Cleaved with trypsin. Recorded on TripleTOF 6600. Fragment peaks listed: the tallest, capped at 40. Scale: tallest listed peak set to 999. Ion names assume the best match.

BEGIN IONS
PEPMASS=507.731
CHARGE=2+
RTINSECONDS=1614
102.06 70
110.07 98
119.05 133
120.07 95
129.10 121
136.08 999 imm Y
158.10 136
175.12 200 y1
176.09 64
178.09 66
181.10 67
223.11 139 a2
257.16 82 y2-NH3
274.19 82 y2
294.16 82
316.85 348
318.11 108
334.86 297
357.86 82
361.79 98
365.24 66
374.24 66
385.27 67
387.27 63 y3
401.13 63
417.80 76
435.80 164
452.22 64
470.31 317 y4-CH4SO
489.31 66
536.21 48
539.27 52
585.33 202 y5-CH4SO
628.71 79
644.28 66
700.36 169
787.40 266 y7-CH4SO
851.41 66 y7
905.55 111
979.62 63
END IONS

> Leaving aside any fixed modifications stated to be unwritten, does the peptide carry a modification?
Yes. What should be reported: oxidation on M5.

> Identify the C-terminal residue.
Arginine (R).

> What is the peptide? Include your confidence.
YSDDM[Oxidation]IVR
Reliability: firm

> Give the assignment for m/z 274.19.
m/z 274.19 is due to y2, that is, the last 2 residues (VR), charge 1+.

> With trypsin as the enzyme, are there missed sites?
Zero.

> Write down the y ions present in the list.
y1, y2, y3 and y7.